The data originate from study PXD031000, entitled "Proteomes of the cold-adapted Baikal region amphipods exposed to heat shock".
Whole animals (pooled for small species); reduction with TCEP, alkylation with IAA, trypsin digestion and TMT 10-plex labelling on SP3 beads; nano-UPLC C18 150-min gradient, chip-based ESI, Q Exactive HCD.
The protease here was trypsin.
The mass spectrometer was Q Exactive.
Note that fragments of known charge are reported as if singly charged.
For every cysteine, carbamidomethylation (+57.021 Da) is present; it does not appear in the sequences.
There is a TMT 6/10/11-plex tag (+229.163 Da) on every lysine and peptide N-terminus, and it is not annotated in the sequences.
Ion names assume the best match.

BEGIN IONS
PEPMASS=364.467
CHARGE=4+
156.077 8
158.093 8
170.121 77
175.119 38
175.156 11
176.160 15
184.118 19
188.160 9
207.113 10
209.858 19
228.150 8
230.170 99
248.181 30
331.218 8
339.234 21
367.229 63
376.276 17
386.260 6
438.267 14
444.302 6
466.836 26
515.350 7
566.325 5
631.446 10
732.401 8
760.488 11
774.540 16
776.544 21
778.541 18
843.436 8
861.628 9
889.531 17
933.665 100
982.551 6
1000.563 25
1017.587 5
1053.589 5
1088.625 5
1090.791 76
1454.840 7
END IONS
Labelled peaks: 175.119 (y1 +R) | 631.446 (y3 +VK) | 760.488 (y4 +E) | 889.531 (y5 +E) | 1017.587 (y6 +Q) | 1088.625 (y7 +A) | 367.229 (b1 +H) | 184.118 (b1++) | 438.267 (b2 +A) | 566.325 (b3 +Q) | 158.093 (y1-NH3) | 515.350 (y2-NH3) | 1000.563 (y6-NH3) | 339.234 (a1) | 1454.840 (precursor) | 230.170 (whole tag)
Top hit: HAQEEVKR
Posterior probability: 99%
Could also be: none in contention
Chemical formula: C57[13C]8H109N17[15N]2O18; Explained intensity: 41%; Bonds covered: 6 of 7; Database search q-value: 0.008